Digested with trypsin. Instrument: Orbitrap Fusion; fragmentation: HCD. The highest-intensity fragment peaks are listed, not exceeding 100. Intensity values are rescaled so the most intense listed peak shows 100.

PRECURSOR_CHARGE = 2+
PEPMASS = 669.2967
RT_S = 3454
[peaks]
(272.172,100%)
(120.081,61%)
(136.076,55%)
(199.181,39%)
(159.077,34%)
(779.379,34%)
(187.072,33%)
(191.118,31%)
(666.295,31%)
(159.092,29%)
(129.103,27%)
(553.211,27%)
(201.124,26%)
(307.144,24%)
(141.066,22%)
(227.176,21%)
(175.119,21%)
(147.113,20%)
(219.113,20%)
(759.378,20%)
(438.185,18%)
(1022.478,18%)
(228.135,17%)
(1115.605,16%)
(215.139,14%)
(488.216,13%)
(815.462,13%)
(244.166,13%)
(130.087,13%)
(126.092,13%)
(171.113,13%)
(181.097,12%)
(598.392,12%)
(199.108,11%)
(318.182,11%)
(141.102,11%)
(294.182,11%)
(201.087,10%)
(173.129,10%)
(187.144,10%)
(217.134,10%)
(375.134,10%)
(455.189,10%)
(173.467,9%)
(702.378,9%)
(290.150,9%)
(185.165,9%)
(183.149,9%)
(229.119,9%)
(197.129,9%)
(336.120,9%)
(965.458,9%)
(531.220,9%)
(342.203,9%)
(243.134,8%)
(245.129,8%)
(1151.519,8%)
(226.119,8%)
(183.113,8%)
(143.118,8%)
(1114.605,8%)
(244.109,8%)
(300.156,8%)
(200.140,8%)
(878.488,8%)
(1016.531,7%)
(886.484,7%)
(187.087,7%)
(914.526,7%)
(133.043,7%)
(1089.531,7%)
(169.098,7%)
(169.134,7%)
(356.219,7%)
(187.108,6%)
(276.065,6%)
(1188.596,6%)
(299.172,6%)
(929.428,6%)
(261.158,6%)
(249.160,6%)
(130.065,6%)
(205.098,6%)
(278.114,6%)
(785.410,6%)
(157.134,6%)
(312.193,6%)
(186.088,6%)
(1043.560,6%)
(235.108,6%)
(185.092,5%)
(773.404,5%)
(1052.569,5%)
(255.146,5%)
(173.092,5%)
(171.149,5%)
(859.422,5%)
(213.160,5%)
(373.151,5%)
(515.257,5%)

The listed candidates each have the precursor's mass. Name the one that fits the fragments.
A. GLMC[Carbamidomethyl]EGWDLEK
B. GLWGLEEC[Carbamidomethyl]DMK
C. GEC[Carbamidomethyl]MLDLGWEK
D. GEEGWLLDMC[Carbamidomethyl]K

Final answer: D, GEEGWLLDMC[Carbamidomethyl]K.

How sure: 0.99
Peak assignments: 147.11 (y(1)+), 307.14 (y(2)+), 438.19 (y(3)+), 553.21 (y(4)+), 666.30 (y(5)+), 779.38 (y(6)+), 965.46 (y(7)+), 1022.48 (y(8)+), 1151.52 (y(9)+), 187.07 (b(2)+), 129.10 (y(1)-H2O+), 130.09 (y(1)-NH3+), 159.08 (a(2)+), 342.20 (int. LLD), 373.15 (int. EGW), 133.04 (imm. C(cam)), 159.09 (imm. W)